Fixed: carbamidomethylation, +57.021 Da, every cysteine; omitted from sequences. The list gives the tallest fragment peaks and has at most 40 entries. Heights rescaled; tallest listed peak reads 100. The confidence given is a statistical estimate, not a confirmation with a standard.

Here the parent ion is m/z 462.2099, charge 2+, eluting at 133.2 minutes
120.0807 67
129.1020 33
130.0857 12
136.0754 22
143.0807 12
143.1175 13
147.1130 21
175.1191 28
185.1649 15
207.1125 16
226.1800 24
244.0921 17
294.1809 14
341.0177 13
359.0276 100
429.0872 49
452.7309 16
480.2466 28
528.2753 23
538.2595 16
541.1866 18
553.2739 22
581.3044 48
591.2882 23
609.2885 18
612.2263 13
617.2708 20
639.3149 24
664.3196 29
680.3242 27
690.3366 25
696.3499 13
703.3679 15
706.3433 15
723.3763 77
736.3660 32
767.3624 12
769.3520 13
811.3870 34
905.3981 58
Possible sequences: {"QDAEDAFK": "confident, 99%"}
Monoisotopic mass: 922.4032 Da
Mass error: +2.2 ppm
From protein: Uncharacterized protein (APY09_01585, A0A0V8RYD0)
Protein positions: 130-137
Peptide ends: one end was not made by the enzyme
Fragment assignments:
- y1, 147.1130
- y2, 294.1809
- y4, 480.2466
- y5, 609.2885
- y6, 680.3242
- b2, 244.0921
- y1-H2O, 129.1020
- y1-NH3, 130.0857
- b5-H2O, 541.1866
- b6-H2O, 612.2263
- F immonium, 120.0807

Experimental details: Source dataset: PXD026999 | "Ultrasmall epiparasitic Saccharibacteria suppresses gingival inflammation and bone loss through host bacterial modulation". The biological material was derived from Schaalia odontolytica. The sample: material: cell wall; medium: brain heart infusion (BHI) broth; time: 24 h growth; extract: mutanolysin-released cell wall proteins. Peptides were generated by digestion with trypsin. The data come from Orbitrap Fusion.